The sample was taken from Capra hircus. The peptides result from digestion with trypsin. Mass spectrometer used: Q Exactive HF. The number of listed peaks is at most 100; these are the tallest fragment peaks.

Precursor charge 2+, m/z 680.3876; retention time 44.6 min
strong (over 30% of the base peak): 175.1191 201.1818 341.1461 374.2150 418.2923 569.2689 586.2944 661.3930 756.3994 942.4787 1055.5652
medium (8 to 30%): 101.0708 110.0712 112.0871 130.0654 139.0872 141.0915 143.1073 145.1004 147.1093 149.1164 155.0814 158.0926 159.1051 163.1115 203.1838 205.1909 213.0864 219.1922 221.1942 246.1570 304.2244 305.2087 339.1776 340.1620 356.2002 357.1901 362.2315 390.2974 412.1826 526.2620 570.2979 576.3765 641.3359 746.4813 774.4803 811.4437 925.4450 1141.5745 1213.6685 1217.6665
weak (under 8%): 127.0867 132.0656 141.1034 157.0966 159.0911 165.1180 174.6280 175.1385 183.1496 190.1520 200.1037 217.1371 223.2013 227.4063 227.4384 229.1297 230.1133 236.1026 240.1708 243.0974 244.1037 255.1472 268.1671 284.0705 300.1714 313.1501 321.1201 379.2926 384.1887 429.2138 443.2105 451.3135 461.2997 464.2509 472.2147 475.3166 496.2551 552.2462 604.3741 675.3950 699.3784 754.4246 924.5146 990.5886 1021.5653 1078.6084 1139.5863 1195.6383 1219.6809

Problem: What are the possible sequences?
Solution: [iTRAQ8plex]-LWGIPDQAR
Assignment confidence: 99%

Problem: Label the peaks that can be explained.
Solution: 374.2150 = y3; 942.4787 = y8; 418.2923 = b1; 175.1191 = y1; 586.2944 = y5; 569.2689 = y5-NH3; 756.3994 = y7; 341.1461 = internal PDQ; 661.3930 = b3; 357.1901 = y3-NH3; 412.1826 = internal PDQA; 390.2974 = a1; 158.0926 = y1-NH3; 925.4450 = y8-NH3; 774.4803 = b4; 213.0864 = internal PD; 246.1570 = y2; 112.0871 = immonium R-NH3; 746.4813 = a4; 101.0708 = immonium Q; 576.3765 = a2; 699.3784 = y6; 604.3741 = b2; 229.1297 = y2-NH3; 472.2147 = y4-NH3; 268.1671 = internal GIP; 159.0911 = immonium W; 200.1037 = internal QA

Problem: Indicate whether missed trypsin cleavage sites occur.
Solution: Count: 0.

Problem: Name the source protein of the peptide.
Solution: Cap-specific mRNA (nucleoside-2'-O-)-methyltransferase 1 (CMTR1, A0A452FYA3), residues 543 to 551 (not unique: other genes encoding it, 2).

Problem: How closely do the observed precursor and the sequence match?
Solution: Theoretical m/z = 680.3879, thus error = -0.5 ppm.

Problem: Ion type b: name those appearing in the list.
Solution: b1, b2, b3 and b4.